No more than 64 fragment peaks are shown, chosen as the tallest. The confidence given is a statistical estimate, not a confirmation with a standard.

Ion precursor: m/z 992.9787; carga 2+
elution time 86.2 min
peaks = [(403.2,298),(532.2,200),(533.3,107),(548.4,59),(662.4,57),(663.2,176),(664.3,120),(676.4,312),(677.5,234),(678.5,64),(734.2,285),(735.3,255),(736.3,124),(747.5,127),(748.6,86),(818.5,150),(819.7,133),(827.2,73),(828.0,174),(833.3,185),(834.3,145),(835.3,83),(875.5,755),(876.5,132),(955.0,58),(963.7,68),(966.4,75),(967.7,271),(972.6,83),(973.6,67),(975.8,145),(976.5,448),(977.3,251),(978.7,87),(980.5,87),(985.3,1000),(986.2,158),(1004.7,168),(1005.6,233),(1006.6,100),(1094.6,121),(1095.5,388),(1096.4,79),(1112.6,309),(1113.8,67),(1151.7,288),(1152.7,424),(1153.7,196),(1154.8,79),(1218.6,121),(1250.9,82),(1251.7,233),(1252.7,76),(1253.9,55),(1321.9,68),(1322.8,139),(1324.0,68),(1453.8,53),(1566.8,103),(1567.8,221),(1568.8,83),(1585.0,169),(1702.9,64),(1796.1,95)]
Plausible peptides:
1. [Carbamyl]-SSDAEMAVFGEAAPYLRK (prob. 0.85)
2. something unlisted (prob. 0.15)
Calculated mass: 1983.9360 Da | Mass error: +3.4 ppm | Bonds covered: 8 of 17 | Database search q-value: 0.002 | Neutral mass: 1983.943 Da
Identified fragments:
* 676.4 = y5
* 747.5 = y6
* 818.5 = y7
* 1004.7 = y9
* 1151.7 = y10
* 1250.9 = y11
* 1321.9 = y12
* 827.2 = y15^2+
* 875.5 = y16-H2O^2+

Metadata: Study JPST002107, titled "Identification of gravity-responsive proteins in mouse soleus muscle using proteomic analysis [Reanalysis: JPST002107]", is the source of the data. The biological source of the sample is Mus musculus. The enzyme used for digestion was trypsin. Instrument used: LTQ Orbitrap Elite. Fragmentation used: CID. Expect fragment mass errors of up to 0.5 m/z.